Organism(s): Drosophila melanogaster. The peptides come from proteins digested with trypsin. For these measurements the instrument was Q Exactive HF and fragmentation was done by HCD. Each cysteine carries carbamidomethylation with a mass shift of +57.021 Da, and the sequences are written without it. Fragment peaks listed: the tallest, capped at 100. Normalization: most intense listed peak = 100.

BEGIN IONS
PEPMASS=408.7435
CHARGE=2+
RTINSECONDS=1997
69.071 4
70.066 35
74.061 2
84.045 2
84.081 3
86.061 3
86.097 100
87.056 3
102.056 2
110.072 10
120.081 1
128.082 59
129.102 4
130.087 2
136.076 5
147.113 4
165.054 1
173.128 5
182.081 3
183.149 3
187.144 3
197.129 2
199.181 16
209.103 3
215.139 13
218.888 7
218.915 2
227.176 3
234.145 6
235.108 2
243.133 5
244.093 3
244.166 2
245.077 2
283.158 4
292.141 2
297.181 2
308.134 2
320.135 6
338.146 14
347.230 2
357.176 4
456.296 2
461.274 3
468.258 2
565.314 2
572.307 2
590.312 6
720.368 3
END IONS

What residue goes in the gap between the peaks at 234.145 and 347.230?
Taking the difference yields 113.085, in agreement with leucine or isoleucine (L/I), residue mass 113.084.

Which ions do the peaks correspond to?
84.045 imm(E-H2O), 84.081 imm(K-NH3), 86.097 imm(L/I), 87.056 imm(N), 102.056 imm(E), 129.102 y1-H2O, 130.087 y1-NH3, 147.113 y1, 199.181 a2, 227.176 b2, 234.145 y2, 347.230 y3, 357.176 int. IEN, 461.274 y4, 572.307 y5-H2O, 590.312 y5

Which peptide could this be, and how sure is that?
IIENLSK (99%)

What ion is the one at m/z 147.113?
At m/z 147.113 the ion is y1, which denotes the last residue (K), charge 1+.

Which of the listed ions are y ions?
y1, y2, y3, y4 and y5.

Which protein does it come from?
Karyopherin alpha 3 (Kap-alpha3, O76522), residues 368 to 374.